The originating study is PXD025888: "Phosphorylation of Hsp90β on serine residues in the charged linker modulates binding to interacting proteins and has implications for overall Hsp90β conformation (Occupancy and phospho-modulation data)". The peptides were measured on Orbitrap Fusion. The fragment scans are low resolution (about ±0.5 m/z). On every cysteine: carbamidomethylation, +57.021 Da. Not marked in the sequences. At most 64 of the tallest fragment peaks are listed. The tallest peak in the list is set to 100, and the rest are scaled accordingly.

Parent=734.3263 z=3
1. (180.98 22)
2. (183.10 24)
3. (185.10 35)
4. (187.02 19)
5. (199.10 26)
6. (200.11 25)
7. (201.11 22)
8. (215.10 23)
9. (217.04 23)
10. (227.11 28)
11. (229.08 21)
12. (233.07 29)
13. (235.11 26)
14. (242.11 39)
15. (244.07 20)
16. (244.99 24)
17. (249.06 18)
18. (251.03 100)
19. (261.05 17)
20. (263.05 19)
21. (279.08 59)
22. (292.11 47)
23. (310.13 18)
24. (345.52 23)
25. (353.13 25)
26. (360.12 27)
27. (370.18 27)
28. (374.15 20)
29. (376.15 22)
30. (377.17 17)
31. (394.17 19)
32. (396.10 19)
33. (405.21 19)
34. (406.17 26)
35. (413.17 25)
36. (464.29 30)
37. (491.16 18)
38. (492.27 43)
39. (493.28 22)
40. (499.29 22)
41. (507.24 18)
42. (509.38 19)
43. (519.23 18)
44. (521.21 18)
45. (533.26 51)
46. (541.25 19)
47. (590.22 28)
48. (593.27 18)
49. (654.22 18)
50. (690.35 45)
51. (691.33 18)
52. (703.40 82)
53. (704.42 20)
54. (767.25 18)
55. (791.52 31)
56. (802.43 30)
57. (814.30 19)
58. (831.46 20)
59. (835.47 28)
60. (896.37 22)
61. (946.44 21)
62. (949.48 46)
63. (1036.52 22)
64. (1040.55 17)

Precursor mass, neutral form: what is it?
2199.957 Da, the result of (m/z minus 1.00728) times 3.

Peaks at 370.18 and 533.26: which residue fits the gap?
The gap amounts to 163.08; the matching residue is tyrosine (Y) at residue mass 163.06.

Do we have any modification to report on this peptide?
Yes, it has a heavy SILAC label on K18.

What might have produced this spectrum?
* DYLDFLDDEEDQGIYQSK[Label:13C(6)15N(2)] - secure, 99%

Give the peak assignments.
ion	m/z
y2	242.11
a2	251.03
b2-H2O	261.05
b2	279.08
y3-NH3	353.13
y3	370.18
b3-H2O	374.15
b4	507.24
y4	533.26
b5	654.22
y6	703.40
y6 13C	704.42
b6	767.25
y7	831.46
y8	946.44

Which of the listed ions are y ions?
y2, y3, y4, y6, y7 and y8.

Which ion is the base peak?
m/z 251.03 is identified as a2, representing the first 2 residues (DY), charge 1+, minus CO.

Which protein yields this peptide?
DNA replication licensing factor MCM3 (MCM3, P25205), residues 18 to 35.

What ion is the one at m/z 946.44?
m/z 946.44 is due to y8, that is, the last 8 residues (DQGIYQSK), charge 1+.